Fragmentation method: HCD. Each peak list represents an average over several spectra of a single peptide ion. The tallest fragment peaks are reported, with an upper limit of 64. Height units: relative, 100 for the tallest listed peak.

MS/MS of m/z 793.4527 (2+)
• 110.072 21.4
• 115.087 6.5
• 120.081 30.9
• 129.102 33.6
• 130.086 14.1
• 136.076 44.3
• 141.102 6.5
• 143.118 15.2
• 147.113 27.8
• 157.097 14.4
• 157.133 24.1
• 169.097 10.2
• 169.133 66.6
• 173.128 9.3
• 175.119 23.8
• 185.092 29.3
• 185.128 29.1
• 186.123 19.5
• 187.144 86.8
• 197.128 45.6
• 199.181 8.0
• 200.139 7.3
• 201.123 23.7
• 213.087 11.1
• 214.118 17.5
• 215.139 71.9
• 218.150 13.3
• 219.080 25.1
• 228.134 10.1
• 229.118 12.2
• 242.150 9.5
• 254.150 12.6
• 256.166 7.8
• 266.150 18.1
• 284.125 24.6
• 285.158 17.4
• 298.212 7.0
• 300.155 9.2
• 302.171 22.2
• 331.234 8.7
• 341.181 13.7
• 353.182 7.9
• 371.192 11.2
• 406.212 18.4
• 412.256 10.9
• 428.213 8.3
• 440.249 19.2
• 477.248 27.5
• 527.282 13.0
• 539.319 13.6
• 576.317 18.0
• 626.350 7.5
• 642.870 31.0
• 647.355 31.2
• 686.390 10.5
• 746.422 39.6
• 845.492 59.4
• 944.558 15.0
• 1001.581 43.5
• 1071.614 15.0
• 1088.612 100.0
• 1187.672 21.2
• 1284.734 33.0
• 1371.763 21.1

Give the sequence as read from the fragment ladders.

The precursor m/z of 793.4527 at charge 2+ translates to a neutral mass of 1584.891 Da.

The y ions, taken from the C-terminus, build up from water plus a proton (19.018):
y1 147.113: +128.095 = K
y2 218.150: +71.037 = A
y4 406.212: +188.062 = tentatively G + M, or S + T, order unknown
y5 477.248: +71.036 = A
y6 576.317: +99.069 = V
y7 647.355: +71.038 = A
y8 746.422: +99.067 = V
y9 845.492: +99.070 = V
y10 944.558: +99.066 = V
y11 1001.581: +57.023 = G
y12 1088.612: +87.031 = S
y13 1187.672: +99.060 = V
y14 1284.734: +97.062 = P
y15 1371.763: +87.029 = S
Delta mass, final y ion to intact peptide (MH+): 214.14 = tentatively L/I + T, order unknown

b series from the N-terminal end, starting value H+ (1.007):
b2 215.139: +214.132 = tentatively L/I + T, order unknown
b3 302.171: +87.032 = S

Partial sequence: [214.132 Da]SPVSGVVVAVA[188.062 Da]AK.

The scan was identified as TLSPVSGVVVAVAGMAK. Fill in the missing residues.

TL accounts for the 214.132 gap (calc. 214.132).
GM accounts for the 188.062 gap (calc. 188.062).
Peptide mass: 1584.891 Da (calculated).

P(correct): 99%
Fragment annotation: 147.11 y1 | 218.15 y2 | 406.21 y4 | 477.25 y5 | 576.32 y6 | 647.36 y7 | 746.42 y8 | 845.49 y9 | 944.56 y10 | 1001.58 y11 | 1088.61 y12 | 1187.67 y13 | 1284.73 y14 | 642.87 y14++ | 1371.76 y15 | 686.39 y15++ | 215.14 b2 | 302.17 b3 | 129.10 y1-H2O | 130.09 y1-NH3 | 200.14 y2-H2O | 201.12 y2-NH3 | 197.13 b2-H2O | 187.14 a2 | 157.10 internal GV | 185.09 internal SP | 228.13 internal VAG | 242.15 internal AVA | 256.17 internal GVV | 298.21 internal VVV | 341.18 internal PVSG | 371.19 internal SPVS | 440.25 internal PVSGV | 539.32 internal PVSGVV